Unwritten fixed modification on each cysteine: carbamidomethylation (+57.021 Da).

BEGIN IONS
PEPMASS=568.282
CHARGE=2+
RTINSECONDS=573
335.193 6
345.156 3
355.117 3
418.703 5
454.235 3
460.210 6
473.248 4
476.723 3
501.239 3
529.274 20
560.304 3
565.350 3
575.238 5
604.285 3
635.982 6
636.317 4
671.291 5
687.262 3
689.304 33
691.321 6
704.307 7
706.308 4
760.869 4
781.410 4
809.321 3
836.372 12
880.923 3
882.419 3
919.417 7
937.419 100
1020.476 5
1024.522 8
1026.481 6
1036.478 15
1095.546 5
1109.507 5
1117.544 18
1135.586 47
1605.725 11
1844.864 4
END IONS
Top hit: VVTFCGHTSK
Reliability: 99%
Modifications: only the fixed ones; Formula: C49H78N14O15S; Calculated monoisotopic mass: 1134.5492 Da; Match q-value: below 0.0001; Organism: Homo sapiens; Residues the ladder does not order: G6-H7, T8-K10
Fragment assignments: y3 = 335.193 | y5 = 529.274 | y6 = 689.304 | y6²⁺ = 345.156 | y7 = 836.372 | y8 = 937.419 | y6-H2O = 671.291 | y8-H2O = 919.417 | y8-H2O²⁺ = 460.210 | internal-CGH = 355.117

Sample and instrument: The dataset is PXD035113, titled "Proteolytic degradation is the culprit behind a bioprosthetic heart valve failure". Source organism: Homo sapiens. Peptides were produced with trypsin as the protease. Acquisition instrument: maXis.